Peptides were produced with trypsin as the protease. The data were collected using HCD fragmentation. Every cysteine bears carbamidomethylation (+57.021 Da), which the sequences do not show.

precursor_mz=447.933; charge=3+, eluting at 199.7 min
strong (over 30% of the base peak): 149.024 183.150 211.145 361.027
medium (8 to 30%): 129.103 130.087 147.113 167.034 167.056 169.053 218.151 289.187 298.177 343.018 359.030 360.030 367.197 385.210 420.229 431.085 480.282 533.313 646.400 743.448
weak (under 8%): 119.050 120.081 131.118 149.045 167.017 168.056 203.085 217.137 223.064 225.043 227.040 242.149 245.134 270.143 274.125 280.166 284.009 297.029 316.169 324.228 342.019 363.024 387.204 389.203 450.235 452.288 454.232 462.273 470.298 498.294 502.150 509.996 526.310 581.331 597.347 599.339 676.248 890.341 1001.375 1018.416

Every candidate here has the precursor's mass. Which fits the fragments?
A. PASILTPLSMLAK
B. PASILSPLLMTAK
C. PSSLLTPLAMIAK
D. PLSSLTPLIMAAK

Candidate D, PLSSLTPLIMAAK. Matched ions (b and y): 3 for A, 3 for B, 9 for C and 12 for D.

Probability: 0.99
Assignments: y1-H2O 129.103; y1-NH3 130.087; y1 147.113; a2 183.150; internal MA 203.085; b2 211.145; internal IM-CO 217.137; y2 218.151; internal IM 245.134; internal MAA 274.125; b3-H2O 280.166; y3 289.187; b3 298.177; internal IMA 316.169; internal PLI 324.228; b4-H2O 367.197; b4 385.210; internal SSLT 389.203; y4 420.229; a5 470.298; b5-H2O 480.282; b5 498.294; internal PLIMA 526.310; y5 533.313; b6-H2O 581.331; internal PLIMAA 597.347; b6 599.339; y6 646.400; y7 743.448